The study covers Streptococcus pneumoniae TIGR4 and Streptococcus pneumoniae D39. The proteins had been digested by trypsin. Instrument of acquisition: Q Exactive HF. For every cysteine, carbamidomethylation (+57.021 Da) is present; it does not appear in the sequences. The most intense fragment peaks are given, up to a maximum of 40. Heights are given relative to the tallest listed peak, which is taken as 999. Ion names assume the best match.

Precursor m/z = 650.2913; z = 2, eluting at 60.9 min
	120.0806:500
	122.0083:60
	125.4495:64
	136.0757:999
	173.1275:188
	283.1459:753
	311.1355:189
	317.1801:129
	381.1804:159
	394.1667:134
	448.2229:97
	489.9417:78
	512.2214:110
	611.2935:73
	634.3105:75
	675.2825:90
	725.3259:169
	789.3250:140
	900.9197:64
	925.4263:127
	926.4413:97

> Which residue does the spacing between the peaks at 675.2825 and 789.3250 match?
With a residue mass of 114.0429, asparagine (N) matches the gap of 114.0425.

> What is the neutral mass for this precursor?
1298.568 Da = 2 × (m/z − 1.00728).

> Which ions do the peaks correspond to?
y3: 381.1804
y4: 512.2214
y5: 675.2825
y6: 789.3250
b2: 311.1355
y3-CH4SO: 317.1801
y4-CH4SO: 448.2229
y6-CH4SO: 725.3259
a2: 283.1459
imm(F): 120.0806
imm(Y): 136.0757

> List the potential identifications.
YFTVNYMM(+15.99)SK
Estimated probability: 0.90
Close rivals: YFTVNYM(+15.99)MSK [0.05]

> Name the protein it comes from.
Tyrosine--tRNA ligase (tyrS, Q04I74, Streptococcus pneumoniae), residues 142 to 151.